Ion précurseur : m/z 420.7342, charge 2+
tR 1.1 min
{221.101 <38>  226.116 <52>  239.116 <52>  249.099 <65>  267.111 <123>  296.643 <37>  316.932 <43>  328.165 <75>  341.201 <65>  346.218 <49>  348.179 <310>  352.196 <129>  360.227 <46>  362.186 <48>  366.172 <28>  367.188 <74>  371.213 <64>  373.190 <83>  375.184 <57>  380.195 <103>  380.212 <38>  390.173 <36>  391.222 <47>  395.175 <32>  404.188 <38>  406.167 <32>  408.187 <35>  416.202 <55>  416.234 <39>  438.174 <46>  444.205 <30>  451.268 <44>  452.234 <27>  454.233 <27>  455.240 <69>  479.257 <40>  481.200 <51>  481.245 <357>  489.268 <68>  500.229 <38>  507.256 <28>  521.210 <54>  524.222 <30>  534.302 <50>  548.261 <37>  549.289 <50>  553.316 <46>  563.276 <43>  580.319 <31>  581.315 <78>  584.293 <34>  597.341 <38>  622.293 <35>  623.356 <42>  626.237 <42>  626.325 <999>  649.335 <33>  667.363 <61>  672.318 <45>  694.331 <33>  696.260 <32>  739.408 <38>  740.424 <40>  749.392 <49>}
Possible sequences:
1) TLHEVNK 0.98
Mods: none
Molecular formula: C36H61N11O12
Calculated monoisotopic mass: 839.4501 Da
Error: +4.4 ppm
Matched intensity: 39%
Source protein: Leu/Ile/Val-binding protein homolog 4 (BruAb2_0024, Q57A58)
Protein positions: 208-214
Observed mass: 839.454 Da
Residues the ladder does not order: N6-K7
Peak annotations: y(5) 626.325 | b(4) 481.245 | b(3) 352.196 | int. LHE 380.195 | y(4) 489.268 | int. LHE-H2O 362.186 | y(3) 360.227 | y(6) 739.408 | b(5) 580.319

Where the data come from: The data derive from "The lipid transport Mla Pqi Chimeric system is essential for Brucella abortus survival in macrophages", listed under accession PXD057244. The sample analysed here came from Brucella abortus. Cells lysed with DDM buffer and sonicated; avidin blocking; MpcA-StrepTag affinity purification on MagStrep XT beads; FASP tryptic digestion; LC-MS/MS on a timsTOF Pro. Conditions of this sample: material: cell lysate; extract: Strep-tag affinity pull-down of MpcA (MagStrep XT beads). Protein digestion was performed with trypsin. Spectra were acquired on timsTOF Pro.